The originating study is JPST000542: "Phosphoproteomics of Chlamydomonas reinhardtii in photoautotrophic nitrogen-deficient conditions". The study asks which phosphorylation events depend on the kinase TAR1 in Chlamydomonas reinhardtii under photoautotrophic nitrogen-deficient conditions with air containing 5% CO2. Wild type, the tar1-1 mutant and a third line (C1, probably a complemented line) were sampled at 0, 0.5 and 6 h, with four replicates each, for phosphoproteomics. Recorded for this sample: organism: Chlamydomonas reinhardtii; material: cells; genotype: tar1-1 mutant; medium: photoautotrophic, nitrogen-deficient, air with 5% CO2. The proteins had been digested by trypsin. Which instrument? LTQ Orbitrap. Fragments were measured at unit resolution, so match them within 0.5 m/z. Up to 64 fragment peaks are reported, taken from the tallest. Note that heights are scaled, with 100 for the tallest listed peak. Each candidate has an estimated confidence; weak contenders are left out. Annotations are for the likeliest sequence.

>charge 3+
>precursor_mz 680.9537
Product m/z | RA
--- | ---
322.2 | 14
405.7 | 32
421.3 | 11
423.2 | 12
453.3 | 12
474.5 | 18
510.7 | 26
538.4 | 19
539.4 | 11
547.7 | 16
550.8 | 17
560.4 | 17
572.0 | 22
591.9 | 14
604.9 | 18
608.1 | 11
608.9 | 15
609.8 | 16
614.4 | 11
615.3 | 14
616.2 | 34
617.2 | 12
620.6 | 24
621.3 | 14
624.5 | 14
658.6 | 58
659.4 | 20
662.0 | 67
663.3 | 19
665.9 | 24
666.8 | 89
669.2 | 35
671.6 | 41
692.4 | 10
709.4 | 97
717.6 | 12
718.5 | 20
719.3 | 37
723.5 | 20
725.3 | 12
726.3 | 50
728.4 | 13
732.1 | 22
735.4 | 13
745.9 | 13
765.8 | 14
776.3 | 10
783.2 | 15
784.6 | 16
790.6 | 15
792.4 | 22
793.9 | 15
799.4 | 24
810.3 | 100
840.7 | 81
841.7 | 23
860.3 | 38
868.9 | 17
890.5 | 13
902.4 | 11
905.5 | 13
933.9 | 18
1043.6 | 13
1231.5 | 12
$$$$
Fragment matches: [(322.2, "y2"), (405.7, "y7^2"), (423.2, "y3"), (474.5, "b10^2"), (538.4, "y4"), (547.7, "y11^2"), (550.8, "b13-18^2"), (604.9, "y13^2"), (616.2, "b14^2"), (621.3, "b6-98"), (662.0, "y15^2"), (666.8, "b15^2"), (692.4, "y6-17"), (709.4, "y6"), (719.3, "b6"), (735.4, "y16^2"), (776.3, "b7"), (810.3, "y7"), (860.3, "b19^2"), (905.5, "y8-18"), (933.9, "b20^2"), (1231.5, "b14")]
Rank 1: GM[Oxidation]S[Phospho]SLFGGGGGGGLTGNDTFR
Certainty: low
Next best: GM[Oxidation]SS[Phospho]LFGGGGGGGLTGNDTFR (low)